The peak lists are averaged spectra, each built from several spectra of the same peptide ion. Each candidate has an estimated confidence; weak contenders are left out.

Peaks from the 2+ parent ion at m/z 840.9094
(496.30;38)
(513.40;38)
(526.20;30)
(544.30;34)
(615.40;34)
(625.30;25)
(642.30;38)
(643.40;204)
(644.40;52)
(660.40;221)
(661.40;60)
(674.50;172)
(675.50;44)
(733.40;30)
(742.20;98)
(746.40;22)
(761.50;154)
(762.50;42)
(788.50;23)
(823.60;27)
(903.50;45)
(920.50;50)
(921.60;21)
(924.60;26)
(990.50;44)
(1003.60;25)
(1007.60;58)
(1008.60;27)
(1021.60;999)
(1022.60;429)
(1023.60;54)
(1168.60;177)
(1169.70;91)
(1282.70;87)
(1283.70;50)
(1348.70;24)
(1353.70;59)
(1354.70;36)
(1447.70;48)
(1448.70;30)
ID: VVEANFPYSPDEVSK
Conf.: almost certain
Not ruled out: none in contention
Modifications: none
Molecular formula: C76H113N17O26
Explained intensity: 92%
Residues whose order the peaks leave open: P10-E12, S14-K15
Interpreted peaks:
(496.30;38) (b5-17)
(513.40;38) (b5)
(526.20;30) (unassigned)
(544.30;34) (unassigned)
(615.40;34) (unassigned)
(625.30;25) (unassigned)
(642.30;38) (unassigned)
(643.40;204) (b6-17)
(644.40;52) (b6-17 13C)
(660.40;221) (b6)
(661.40;60) (b6 13C)
(674.50;172) (y6)
(675.50;44) (y6 13C)
(733.40;30) (unassigned)
(742.20;98) (y13^2)
(746.40;22) (unassigned)
(761.50;154) (y7)
(762.50;42) (y7 13C)
(788.50;23) (unassigned)
(823.60;27) (unassigned)
(903.50;45) (b8-17)
(920.50;50) (b8)
(921.60;21) (b8 13C)
(924.60;26) (y8)
(990.50;44) (b9-17)
(1003.60;25) (y9-18)
(1007.60;58) (b9)
(1008.60;27) (b9 13C)
(1021.60;999) (y9)
(1022.60;429) (y9 13C)
(1023.60;54) (unassigned)
(1168.60;177) (y10)
(1169.70;91) (y10 13C)
(1282.70;87) (y11)
(1283.70;50) (y11 13C)
(1348.70;24) (b12)
(1353.70;59) (y12)
(1354.70;36) (y12 13C)
(1447.70;48) (b13)
(1448.70;30) (b13 13C)

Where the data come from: The biological source of the sample is Rattus norvegicus. Spectra were acquired by CID fragmentation. The fragment scans are low resolution (about ±0.5 m/z).